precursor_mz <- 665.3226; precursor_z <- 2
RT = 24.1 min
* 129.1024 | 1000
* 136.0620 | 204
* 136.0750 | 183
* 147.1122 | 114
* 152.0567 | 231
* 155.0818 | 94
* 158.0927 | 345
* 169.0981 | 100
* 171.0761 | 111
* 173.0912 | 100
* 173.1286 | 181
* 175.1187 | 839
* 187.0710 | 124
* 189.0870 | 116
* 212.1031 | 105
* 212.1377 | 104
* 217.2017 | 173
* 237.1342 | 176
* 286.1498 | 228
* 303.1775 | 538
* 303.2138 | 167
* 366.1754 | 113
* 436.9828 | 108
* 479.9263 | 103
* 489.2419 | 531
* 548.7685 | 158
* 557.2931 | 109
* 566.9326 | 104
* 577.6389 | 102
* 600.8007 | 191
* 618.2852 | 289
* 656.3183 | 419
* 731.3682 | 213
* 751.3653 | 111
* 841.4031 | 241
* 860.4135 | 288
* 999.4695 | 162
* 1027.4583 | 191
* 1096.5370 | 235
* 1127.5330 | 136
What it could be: {"ESPREIEGEGAR": 0.99}
Modifications: none
Mass error: -1.1 ppm
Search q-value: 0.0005
Order not fixed by the main ion series: P3-R4, G8-E9, G10-A11
Identified fragments:
* 158.0927 = y1-NH3
* 175.1187 = y1
* 187.0710 = internal-EG
* 189.0870 = a2
* 286.1498 = y3-NH3
* 303.1775 = y3
* 489.2419 = y5
* 548.7685 = y10-NH3++
* 557.2931 = y10++
* 600.8007 = y11++
* 618.2852 = y6
* 656.3183 = precursor-H2O++
* 731.3682 = y7
* 841.4031 = b7
* 860.4135 = y8
* 999.4695 = a9
* 1027.4583 = b9
* 1096.5370 = y10-NH3

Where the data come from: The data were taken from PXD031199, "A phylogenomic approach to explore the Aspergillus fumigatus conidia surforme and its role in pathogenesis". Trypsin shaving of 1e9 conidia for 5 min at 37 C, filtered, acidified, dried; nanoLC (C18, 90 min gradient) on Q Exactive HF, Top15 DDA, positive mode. Sample conditions: material: conidial surface peptides (trypsin shaving); medium: potato dextrose agar. Digestion was done with trypsin. Instrument: Q Exactive HF.